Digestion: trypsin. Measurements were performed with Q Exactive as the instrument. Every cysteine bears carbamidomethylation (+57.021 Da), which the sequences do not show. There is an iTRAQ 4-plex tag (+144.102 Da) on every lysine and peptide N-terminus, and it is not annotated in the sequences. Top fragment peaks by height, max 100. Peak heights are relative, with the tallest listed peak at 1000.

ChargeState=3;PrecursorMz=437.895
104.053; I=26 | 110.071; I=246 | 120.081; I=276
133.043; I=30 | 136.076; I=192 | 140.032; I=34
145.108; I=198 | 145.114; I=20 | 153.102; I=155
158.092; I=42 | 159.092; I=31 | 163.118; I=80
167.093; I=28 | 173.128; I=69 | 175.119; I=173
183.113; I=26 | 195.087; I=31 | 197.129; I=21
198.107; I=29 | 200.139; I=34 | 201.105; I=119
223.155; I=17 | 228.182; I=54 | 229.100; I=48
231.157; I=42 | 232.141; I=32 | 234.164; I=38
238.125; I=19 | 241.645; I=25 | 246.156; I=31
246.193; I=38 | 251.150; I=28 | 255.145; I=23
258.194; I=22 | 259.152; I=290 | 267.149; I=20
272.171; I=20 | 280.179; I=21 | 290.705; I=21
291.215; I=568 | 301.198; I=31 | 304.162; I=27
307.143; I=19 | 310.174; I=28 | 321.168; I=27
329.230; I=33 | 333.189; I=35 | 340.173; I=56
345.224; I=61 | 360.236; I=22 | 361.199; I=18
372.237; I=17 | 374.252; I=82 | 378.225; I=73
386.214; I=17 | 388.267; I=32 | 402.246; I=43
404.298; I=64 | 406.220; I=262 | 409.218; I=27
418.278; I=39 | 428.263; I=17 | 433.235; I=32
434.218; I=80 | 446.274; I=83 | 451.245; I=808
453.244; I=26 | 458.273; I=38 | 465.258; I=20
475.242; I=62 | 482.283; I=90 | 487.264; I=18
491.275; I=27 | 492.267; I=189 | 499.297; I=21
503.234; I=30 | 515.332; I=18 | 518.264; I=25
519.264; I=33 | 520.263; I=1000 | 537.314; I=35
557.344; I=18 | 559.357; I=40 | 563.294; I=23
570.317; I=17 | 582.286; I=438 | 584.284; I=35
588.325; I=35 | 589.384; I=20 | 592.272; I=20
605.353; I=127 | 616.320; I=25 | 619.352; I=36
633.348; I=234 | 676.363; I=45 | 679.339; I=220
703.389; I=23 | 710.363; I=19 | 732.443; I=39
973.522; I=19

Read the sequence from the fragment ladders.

The uncharged mass of the precursor at m/z 437.895 (3+) is 1310.663 Da.

y ions read from the C-terminal end; the starting point is water plus a proton (19.018):
y1 291.215: +272.197 = K(+144.10)
y2 451.245: +160.030 = C(+57.02)
y3 582.286: +131.041 = M
y4 679.339: +97.053 = P
Final y -> MH+: 632.33 = an unresolved gap

The b ladder begins at 1.007 (a proton) and is read from the N-terminus:
b1 259.152: +258.145 = N with the terminal +144.10
b2 406.220: +147.068 = F
b3 520.263: +114.043 = N
b4 633.348: +113.085 = L/I

Calculated mass 1310.672 Da; matched peptide NFNLPMCK. Caveat: nothing in these steps tells L from I.

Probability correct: 99%
Labelled peaks:
mz,ion
291.215,y1
451.245,y2
582.286,y3
679.339,y4
340.173,y4 2+
259.152,b1
406.220,b2
520.263,b3
633.348,b4
433.235,y2-H2O
434.218,y2-NH3
503.234,b3-NH3
616.320,b4-NH3
231.157,a1
378.225,a2
492.267,a3
605.353,a4
201.105,int. PM-CO
229.100,int. PM
104.053,immonium M
120.081,immonium F
133.043,immonium C(cam)
145.108,whole tag